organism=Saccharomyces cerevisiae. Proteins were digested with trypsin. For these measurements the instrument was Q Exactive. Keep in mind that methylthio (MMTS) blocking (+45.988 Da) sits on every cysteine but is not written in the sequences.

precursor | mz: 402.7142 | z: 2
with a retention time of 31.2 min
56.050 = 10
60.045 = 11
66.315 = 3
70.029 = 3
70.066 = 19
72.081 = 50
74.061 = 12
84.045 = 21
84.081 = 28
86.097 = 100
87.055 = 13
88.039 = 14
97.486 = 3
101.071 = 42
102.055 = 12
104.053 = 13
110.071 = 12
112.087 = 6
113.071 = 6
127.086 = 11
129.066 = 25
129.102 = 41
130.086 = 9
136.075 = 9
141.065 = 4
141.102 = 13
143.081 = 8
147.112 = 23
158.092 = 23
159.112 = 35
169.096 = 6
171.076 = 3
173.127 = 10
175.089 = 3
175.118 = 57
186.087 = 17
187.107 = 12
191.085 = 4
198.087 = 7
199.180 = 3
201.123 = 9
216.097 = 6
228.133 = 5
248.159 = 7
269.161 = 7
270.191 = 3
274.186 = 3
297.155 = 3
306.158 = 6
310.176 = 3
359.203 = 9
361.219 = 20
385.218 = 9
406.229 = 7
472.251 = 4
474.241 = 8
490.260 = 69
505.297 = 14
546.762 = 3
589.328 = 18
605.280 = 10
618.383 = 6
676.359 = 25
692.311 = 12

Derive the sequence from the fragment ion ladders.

Neutral mass 803.414 Da (precursor m/z 402.7142, 2+).

y ladder (C-terminus first), start = water + proton (19.018):
y1 175.118: +156.100 = R
y2 274.186: +99.068 = V
y3 361.219: +87.033 = S
y4 490.260: +129.041 = E
y5 589.328: +99.068 = V
y6 676.359: +87.031 = S
Gap from the last y ion to MH+: 128.06 = maybe Q, or A + G; order not shown

b ions: N-terminus first, starting mass one proton (1.007):
b 129.066: +128.059 = maybe Q, or A + G; order not shown
b 216.097: +87.031 = S

Result: [128.059]SVESVR, incomplete where a mass is shown.

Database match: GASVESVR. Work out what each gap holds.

128.059 = GA (calculated 128.059)
Its calculated mass is 803.414 Da, and the precursor gives 803.414.

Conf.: 99%
Identified fragments: 175.118 -> y1+, 274.186 -> y2+, 361.219 -> y3+, 490.260 -> y4+, 589.328 -> y5+, 676.359 -> y6+, 129.066 -> b2+, 216.097 -> b3+, 158.092 -> y1-NH3+, 472.251 -> y4-H2O+, 198.087 -> b3-H2O+, 297.155 -> b4-H2O+, 101.071 -> a2+, 60.045 -> imm S, 72.081 -> imm V, 84.045 -> imm E-H2O, 102.055 -> imm E, 112.087 -> imm R-NH3